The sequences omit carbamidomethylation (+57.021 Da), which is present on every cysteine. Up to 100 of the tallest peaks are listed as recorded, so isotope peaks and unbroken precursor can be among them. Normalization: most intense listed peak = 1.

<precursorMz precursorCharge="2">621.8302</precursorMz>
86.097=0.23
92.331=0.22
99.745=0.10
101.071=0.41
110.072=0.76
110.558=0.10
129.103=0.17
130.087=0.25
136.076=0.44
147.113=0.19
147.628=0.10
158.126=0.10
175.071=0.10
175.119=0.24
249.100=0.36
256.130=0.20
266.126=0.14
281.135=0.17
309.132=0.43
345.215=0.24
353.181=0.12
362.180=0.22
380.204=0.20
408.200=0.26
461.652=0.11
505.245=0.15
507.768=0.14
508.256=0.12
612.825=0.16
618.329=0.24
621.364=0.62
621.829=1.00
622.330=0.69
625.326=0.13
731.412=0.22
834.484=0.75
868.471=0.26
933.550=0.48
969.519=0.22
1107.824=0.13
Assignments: y1 (147.113); y3 (345.215); y4 (505.245); y5 (618.329); y6 (731.412); y7 (868.471); y8 (969.519); b2 (175.071); b6 (625.326); y1-18 (129.103); y1-17 (130.087); b3-18 (256.130); precursor-18^2 (612.825); precursor^2 (621.829); Imm-L/I (86.097); Imm-H (110.072); precursor^2 M+1 (622.330)
ID: SSVTHLLCPTK (prob. 99%)
Elemental formula: C53H91N15O17S
Theoretical neutral mass: 1241.6438 Da
Mass error: +1.6 ppm
Matched intensity: 47%
Bonds covered: 8 of 10
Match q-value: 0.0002
Neutral mass: 1241.646 Da
Probably mixed in: GGGHVAQIYAIR [z=2] - y1 (175.119); b4 (309.132); b5 (408.200); y7 (834.484); y8 (933.550)

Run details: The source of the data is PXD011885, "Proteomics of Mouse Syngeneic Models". Sample organism: Mus musculus. Lysis in 100 mM sodium carbonate; 20,000 g pellet as membrane fraction solubilised in RIPA; FASP digestion with trypsin/LysC; nano-LC C18 EASY-Spray column on Q Exactive, label-free (LFQ). Conditions of this sample: strain: F9; tumor type: teratocarcinoma; extract: membrane-enriched fraction. Digestion: trypsin. The peptide ions were fragmented by HCD; the mass spectrometer was Q Exactive.